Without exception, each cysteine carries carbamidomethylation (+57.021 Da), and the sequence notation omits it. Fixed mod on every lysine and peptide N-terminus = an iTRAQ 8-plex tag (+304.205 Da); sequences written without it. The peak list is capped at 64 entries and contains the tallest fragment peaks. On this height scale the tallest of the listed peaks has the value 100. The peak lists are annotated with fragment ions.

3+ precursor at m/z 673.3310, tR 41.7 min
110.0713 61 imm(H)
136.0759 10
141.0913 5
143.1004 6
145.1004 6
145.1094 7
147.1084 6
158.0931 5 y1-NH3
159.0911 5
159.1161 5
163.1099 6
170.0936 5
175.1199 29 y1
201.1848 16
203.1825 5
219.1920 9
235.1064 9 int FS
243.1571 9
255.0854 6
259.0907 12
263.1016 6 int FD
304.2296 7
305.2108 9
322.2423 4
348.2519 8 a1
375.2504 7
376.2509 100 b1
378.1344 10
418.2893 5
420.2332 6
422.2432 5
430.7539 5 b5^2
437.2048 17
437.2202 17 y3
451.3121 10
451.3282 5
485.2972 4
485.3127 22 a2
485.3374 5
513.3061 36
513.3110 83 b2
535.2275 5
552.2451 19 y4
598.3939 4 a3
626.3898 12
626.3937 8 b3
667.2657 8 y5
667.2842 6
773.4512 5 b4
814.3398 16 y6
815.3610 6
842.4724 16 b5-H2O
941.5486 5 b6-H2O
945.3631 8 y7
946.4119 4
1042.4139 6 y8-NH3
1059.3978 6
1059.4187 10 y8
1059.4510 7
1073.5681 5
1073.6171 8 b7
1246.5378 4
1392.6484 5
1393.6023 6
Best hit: AHIFSVNMFDDFDR, firm, 99%
Calculated mass: 2016.9671 Da
Precursor mass error: +2.0 ppm
Matched intensity: 59%
Cleavages seen: 12 of 13
Observed mass: 2016.971 Da
Order taken from the database: F12-D13

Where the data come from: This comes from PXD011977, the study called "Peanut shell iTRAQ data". Organism(s): Arachis hypogaea. Sample conditions: run type: fraction series; material: shell; extract: high-pH reversed-phase peptide fraction; itraq channels: mixed treatment conditions. Peptides were produced with trypsin as the protease. Spectrometer: TripleTOF 5600.